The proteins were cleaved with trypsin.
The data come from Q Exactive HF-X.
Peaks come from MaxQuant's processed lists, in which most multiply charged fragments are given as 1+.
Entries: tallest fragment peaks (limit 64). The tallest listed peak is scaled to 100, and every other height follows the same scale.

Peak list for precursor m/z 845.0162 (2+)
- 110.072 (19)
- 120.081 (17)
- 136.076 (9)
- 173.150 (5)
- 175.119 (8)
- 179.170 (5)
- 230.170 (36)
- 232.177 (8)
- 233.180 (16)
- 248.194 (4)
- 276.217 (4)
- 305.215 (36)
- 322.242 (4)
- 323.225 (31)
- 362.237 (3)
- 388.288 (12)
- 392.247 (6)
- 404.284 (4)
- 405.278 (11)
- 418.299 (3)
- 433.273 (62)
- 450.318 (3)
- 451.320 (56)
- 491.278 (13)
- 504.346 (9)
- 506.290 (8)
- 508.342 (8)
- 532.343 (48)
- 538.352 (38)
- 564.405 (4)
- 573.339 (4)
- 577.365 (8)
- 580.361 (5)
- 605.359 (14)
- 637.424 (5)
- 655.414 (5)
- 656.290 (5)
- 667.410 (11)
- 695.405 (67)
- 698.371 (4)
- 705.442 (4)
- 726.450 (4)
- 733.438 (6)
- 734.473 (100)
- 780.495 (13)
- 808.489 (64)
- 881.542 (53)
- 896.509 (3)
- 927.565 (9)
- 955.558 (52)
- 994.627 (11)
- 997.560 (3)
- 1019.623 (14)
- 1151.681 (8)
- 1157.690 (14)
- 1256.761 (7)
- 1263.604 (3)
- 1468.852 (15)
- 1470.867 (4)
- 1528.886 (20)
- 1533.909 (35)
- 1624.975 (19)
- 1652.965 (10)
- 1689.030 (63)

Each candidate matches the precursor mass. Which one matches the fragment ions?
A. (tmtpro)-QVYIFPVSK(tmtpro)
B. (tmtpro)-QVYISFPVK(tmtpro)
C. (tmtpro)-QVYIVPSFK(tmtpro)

Final answer: A, (tmtpro)-QVYIFPVSK(tmtpro).

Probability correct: 99%
Ion assignments:
| m/z | ion |
|---|---|
| 120.081 | imm. F |
| 136.076 | imm. Y |
| 305.215 | whole tag |
| 405.278 | a1+ |
| 433.273 | b1+ |
| 451.320 | y1+ |
| 504.346 | a2+ |
| 532.343 | b2+ |
| 538.352 | y2+ |
| 637.424 | y3+ |
| 667.410 | a3+ |
| 695.405 | b3+ |
| 734.473 | y4+ |
| 780.495 | a4+ |
| 808.489 | b4+ |
| 881.542 | y5+ |
| 927.565 | a5+ |
| 955.558 | b5+ |
| 994.627 | y6+ |
| 1151.681 | b7+ |
| 1157.690 | y7+ |
| 1256.761 | y8+ |
| 1689.030 | prec+ |